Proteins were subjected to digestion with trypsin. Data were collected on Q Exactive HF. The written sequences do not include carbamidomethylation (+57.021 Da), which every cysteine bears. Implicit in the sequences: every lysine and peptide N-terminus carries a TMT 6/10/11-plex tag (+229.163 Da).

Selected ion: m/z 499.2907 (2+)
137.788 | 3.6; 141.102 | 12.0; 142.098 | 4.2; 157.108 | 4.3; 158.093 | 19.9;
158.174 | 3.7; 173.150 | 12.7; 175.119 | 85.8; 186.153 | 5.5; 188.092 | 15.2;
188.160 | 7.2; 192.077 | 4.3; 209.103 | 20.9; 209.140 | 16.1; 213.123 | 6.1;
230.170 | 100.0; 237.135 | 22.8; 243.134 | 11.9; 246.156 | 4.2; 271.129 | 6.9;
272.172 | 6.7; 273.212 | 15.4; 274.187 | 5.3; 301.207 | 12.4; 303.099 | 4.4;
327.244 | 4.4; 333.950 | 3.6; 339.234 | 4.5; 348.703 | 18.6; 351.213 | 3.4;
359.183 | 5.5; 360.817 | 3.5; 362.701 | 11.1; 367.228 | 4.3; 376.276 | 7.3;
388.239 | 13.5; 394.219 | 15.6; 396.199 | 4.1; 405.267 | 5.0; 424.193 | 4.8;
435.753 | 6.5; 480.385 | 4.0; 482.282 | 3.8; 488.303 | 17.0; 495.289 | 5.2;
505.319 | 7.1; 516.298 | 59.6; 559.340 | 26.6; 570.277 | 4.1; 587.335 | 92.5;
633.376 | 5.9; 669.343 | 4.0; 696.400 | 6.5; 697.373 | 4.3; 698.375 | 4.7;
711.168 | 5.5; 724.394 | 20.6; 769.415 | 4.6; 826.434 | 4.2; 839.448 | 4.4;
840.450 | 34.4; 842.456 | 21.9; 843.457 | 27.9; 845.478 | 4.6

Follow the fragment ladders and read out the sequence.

The precursor m/z of 499.2907 at charge 2+ translates to a neutral mass of 996.567 Da.

The y series is read from the C-terminus and starts from water plus a proton (19.018):
y1 175.119: +156.101 = R
y2 274.187: +99.068 = V
y4 482.282: +208.095 = tentatively A + H, order unknown
y6 697.373: +215.091 = tentatively N + T, or Q + S, order unknown
From the final y ion to the whole peptide (MH+): 300.20 = A with the terminal +229.16

b series, N-terminal end first, starting from the mass of a proton (1.007):
b1 301.207: +300.200 = A with the terminal +229.16
b2 388.239: +87.032 = S
b3 516.298: +128.059 = Q
b4 587.335: +71.037 = A
b5 724.394: +137.059 = H
Remainder from the last b ion to MH+ minus water: 255.17 = tentatively R + V, order unknown

Matched peptide: ASQAHVR. Calculated mass: 996.567 Da.

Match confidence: near certain
Peak labels: y1-H2O at 157.108, y1-NH3 at 158.093, y1 at 175.119, int AH at 209.103, int HV-CO at 209.140, cleaved tag at 230.170, int HV at 237.135, a1 at 273.212, y2 at 274.187, b1 at 301.207, b5^2 at 362.701, b2 at 388.239, y3-NH3 at 394.219, int SQAH at 424.193, y4 at 482.282, a3 at 488.303, b3 at 516.298, a4 at 559.340, b4 at 587.335, a5 at 696.400, y6 at 697.373, b5 at 724.394